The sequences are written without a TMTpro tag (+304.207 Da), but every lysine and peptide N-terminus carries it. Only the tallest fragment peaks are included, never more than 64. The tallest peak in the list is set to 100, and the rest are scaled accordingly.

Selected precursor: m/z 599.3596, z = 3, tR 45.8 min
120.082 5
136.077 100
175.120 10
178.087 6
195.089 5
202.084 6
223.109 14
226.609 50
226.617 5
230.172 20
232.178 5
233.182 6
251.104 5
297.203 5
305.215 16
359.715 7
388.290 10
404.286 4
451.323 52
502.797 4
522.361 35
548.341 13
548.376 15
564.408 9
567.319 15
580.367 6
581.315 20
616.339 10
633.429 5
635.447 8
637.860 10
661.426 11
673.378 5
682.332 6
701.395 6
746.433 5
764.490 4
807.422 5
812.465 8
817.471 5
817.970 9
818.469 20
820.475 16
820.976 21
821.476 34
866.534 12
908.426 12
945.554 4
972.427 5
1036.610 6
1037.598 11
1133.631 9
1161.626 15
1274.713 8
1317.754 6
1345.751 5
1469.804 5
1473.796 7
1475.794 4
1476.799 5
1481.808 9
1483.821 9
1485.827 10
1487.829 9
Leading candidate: RQELNSEIAK, almost certain
Modifications: only the fixed ones | Theoretical neutral mass: 1795.0449 Da | Mass error: +6.7 ppm | Share of listed intensity explained: 27% | Bonds covered: 6 of 9 | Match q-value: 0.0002 | Protein's organism: Mus musculus | Measured neutral mass: 1795.057 Da | Residues whose order the peaks leave open: R1-E3, L4-N5
Fragment annotation:
305.215	intact tag
359.715	b3(2+)
451.323	y1
522.361	y2
581.315	b7(2+)
635.447	y3
637.860	b8(2+)
673.378	b9(2+)
701.395	b3-NH3
764.490	y4
945.554	b5
1133.631	a7
1161.626	b7
1274.713	b8
1317.754	y9-H2O
1345.751	b9

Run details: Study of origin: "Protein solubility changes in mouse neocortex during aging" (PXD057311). organism=Mus musculus. Neocortex tissue fractions run on short gels, in-gel trypsin digestion, TMT 18-plex labelling, pooling, basic pH reverse phase fractionation, nano C18 LC-MS/MS (90 min gradient) in data-dependent HCD mode on an Orbitrap. Sample conditions: run type: fraction series; material: neocortex; fraction: basic pH fraction 64. Protease: trypsin. Precursors were fragmented using HCD; instrument: Orbitrap Exploris 480.